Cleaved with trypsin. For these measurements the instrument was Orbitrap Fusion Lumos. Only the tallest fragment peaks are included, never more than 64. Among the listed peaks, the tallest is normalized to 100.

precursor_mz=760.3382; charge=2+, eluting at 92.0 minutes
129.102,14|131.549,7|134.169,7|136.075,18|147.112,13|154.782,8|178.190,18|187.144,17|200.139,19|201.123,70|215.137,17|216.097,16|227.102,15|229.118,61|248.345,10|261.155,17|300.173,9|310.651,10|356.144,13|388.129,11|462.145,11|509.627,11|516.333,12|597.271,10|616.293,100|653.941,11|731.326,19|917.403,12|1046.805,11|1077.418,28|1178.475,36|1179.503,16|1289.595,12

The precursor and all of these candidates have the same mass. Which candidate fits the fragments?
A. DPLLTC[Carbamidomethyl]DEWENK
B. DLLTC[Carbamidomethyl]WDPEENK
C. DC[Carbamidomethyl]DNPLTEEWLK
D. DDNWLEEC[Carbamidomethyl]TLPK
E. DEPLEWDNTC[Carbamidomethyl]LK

B - DLLTC[Carbamidomethyl]WDPEENK.

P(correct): 99%
Assignments: 129.10 y1-H2O, 147.11 y1, 187.14 internal-LT-CO, 201.12 a2, 215.14 internal-LT, 227.10 internal-PE, 229.12 b2, 261.16 y2, 356.14 internal-PEE, 462.15 internal-C[Carbamidomethyl]WD, 616.29 y5, 731.33 y6, 917.40 y7, 1077.42 y8, 1178.48 y9